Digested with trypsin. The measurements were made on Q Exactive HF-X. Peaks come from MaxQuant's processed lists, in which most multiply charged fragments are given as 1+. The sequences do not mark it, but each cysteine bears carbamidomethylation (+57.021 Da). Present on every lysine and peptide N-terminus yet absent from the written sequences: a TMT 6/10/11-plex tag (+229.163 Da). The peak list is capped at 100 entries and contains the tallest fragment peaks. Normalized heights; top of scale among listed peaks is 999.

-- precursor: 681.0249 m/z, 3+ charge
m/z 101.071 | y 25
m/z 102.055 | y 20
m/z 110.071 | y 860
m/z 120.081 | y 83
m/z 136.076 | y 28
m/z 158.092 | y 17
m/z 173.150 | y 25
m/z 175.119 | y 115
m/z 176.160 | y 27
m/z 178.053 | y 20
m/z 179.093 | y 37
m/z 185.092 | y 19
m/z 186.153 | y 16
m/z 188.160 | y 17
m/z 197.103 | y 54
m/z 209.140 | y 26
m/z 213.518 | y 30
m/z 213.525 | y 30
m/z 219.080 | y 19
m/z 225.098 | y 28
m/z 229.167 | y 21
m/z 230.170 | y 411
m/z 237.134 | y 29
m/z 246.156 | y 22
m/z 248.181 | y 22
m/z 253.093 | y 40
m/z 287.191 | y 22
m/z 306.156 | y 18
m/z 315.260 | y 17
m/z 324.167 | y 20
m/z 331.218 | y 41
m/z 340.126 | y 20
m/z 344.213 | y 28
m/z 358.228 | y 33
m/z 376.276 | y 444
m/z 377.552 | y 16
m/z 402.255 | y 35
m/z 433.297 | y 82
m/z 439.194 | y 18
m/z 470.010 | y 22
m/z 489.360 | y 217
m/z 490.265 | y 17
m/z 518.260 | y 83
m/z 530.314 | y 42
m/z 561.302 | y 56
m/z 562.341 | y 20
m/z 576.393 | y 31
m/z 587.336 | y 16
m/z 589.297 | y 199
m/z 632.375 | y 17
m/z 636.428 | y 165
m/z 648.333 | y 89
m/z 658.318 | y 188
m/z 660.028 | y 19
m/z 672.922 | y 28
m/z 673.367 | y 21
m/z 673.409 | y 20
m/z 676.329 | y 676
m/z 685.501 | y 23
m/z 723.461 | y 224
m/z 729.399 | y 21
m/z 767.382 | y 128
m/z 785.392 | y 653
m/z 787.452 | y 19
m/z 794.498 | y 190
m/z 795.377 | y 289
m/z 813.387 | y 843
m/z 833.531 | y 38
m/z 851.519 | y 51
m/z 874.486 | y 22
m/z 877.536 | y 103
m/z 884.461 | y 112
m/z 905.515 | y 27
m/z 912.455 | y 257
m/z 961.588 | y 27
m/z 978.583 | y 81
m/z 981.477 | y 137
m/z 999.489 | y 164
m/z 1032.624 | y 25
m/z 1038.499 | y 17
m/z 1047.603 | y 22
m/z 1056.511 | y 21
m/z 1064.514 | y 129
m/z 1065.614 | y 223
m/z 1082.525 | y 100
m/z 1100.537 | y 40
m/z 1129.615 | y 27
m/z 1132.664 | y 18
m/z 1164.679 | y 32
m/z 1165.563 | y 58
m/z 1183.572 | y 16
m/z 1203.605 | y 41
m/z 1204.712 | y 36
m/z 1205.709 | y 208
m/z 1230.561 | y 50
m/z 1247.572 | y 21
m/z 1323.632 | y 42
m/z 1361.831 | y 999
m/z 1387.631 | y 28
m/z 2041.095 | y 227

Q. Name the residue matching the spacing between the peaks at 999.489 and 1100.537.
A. A difference of 101.048 is observed; it matches threonine (T), residue mass 101.048.

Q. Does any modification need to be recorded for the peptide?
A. Yes, the peptide carries oxidation on M10.

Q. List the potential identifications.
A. GACASHVSTM[Oxidation]ASFLK (0.99)

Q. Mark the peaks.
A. immonium H (110.071), b6 (813.387), b5 (676.329), a6 (785.392), y1 (376.276), whole tag (230.170), b6-H2O (795.377), b7 (912.455), y4 (723.461), y8-CH4SO (1065.614), y2 (489.360), b4 (589.297), y5 (794.498), b5-H2O (658.318), y3 (636.428), b8 (999.489), b8-H2O (981.477), a7 (884.461), y6-CH4SO (877.536), b9-H2O (1082.525), a5 (648.333), immonium F (120.081), b3 (518.260), y7-CH4SO (978.583), a4 (561.302), SH-CO internal (197.103), b9 (1100.537), b2 (358.228), y9-CH4SO (1164.679), HV internal (237.134), SH internal (225.098), b12-H2O (1387.631), y8 (1129.615), HV-CO internal (209.140), b1 (287.191), b10 (1247.572), SHV internal (324.167), M[Oxidation]A internal (219.080), SHV-H2O internal (306.156), a3 (490.265), b10-CH4SO (1183.572)

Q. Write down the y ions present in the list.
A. y1, y2, y3, y4, y5 and y8.